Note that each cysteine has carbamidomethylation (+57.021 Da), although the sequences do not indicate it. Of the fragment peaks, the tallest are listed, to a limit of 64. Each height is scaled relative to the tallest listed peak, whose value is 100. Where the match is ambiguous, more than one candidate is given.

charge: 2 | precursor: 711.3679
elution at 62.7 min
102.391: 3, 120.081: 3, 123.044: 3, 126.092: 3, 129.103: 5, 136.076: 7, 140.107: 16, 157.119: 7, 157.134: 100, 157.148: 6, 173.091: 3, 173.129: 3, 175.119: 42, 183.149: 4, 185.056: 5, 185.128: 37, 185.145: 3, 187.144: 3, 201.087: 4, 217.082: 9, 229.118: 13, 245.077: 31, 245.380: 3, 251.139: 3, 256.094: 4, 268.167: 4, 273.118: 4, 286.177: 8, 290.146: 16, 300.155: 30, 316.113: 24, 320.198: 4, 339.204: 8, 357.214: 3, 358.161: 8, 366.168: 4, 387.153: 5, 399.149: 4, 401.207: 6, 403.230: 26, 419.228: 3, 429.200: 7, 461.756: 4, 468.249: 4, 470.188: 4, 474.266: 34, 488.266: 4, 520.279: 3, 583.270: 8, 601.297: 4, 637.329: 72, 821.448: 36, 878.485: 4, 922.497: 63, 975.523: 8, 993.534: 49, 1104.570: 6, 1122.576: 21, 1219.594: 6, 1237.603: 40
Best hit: ALDEATK(+56.03)YALDR
Confidence: 0.90
Theoretical neutral mass: 1420.7198 Da; Precursor error: +1.0 ppm; Cleavages seen: 10 of 11; From protein: Medium-chain specific acyl-CoA dehydrogenase, mitochondrial (Acadm, P45952); Species: Mus musculus
Assigned peaks:
102.391: 3 = unassigned, 120.081: 3 = unassigned, 123.044: 3 = unassigned, 126.092: 3 = unassigned, 129.103: 5 = unassigned, 136.076: 7 = immonium Y, 140.107: 16 = unassigned, 157.119: 7 = unassigned, 157.134: 100 = a2, 157.148: 6 = unassigned, 173.091: 3 = int. AT, 173.129: 3 = unassigned, 175.119: 42 = y1, 183.149: 4 = unassigned, 185.056: 5 = unassigned, 185.128: 37 = b2, 185.145: 3 = unassigned, 187.144: 3 = unassigned, 201.087: 4 = int. EA, 217.082: 9 = int. DE-CO, 229.118: 13 = int. LD, 245.077: 31 = int. DE, 245.380: 3 = unassigned, 251.139: 3 = unassigned, 256.094: 4 = unassigned, 268.167: 4 = int. TK(+56.03)-H2O, 273.118: 4 = y2-NH3, 286.177: 8 = int. TK(+56.03), 290.146: 16 = y2, 300.155: 30 = b3, 316.113: 24 = int. DEA, 320.198: 4 = unassigned, 339.204: 8 = int. ATK(+56.03)-H2O, 357.214: 3 = int. ATK(+56.03), 358.161: 8 = int. LDE, 366.168: 4 = unassigned, 387.153: 5 = unassigned, 399.149: 4 = unassigned, 401.207: 6 = unassigned, 403.230: 26 = y3, 419.228: 3 = int. K(+56.03)YA, 429.200: 7 = b4, 461.756: 4 = y7++, 468.249: 4 = unassigned, 470.188: 4 = unassigned, 474.266: 34 = y4, 488.266: 4 = y8-H2O++, 520.279: 3 = int. ATK(+56.03)Y, 583.270: 8 = b6-H2O, 601.297: 4 = unassigned, 637.329: 72 = y5, 821.448: 36 = y6, 878.485: 4 = unassigned, 922.497: 63 = y7, 975.523: 8 = y8-H2O, 993.534: 49 = y8, 1104.570: 6 = y9-H2O, 1122.576: 21 = y9, 1219.594: 6 = y10-H2O, 1237.603: 40 = y10

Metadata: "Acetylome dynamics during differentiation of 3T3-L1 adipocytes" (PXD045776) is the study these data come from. Species of origin: Mus musculus. Sample conditions: strain: 3T3-L1; material: differentiating adipocyte cells; extract: acetyl-lysine peptide immunoaffinity enrichment. For digestion, trypsin was used. Instrument: Q Exactive HF.